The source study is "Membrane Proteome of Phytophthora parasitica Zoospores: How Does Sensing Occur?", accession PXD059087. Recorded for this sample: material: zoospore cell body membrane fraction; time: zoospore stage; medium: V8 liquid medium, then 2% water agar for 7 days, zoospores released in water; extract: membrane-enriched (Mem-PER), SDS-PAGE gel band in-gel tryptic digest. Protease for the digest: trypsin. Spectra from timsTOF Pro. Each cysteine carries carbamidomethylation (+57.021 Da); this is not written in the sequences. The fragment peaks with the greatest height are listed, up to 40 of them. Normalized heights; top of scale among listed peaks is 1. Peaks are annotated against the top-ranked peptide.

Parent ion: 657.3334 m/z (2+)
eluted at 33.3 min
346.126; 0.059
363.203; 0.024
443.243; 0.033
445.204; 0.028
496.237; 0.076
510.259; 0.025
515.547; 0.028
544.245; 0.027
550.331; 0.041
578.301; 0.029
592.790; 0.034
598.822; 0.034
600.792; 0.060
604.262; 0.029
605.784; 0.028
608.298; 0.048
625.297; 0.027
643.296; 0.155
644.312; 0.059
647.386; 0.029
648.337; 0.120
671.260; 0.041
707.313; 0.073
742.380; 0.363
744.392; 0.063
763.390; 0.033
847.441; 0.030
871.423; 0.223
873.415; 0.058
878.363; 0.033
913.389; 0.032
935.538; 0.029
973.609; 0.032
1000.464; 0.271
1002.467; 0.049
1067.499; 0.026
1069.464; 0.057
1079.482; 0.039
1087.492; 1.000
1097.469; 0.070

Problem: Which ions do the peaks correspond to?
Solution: y4 = 496.24, y5 = 643.30, y6 = 742.38, y7 = 871.42, y8 = 1000.46, y9 = 1087.49, y9++ = 544.25, y10++ = 600.79, b4 = 443.24, y3-H2O = 363.20, y5-H2O = 625.30, y9-H2O = 1069.46, prec-H2O++ = 648.34, SEE internal = 346.13

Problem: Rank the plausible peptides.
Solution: {"LLSEEVFDFSK": "99%"}

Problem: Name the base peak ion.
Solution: m/z 1087.492 = y9; the last 9 residues (SEEVFDFSK), charge 1+.

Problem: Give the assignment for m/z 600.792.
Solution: The peak at m/z 600.792 is y10++: the last 10 residues (LSEEVFDFSK), charge 2+.

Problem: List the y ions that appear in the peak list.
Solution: y4, y5, y6, y7, y8, y9 and y10.

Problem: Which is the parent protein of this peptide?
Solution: CRM1 C terminal Exportin 1 protein (AM587_10014338, W2K2D1), residues 165 to 175 (not unique: other genes encoding it, 1).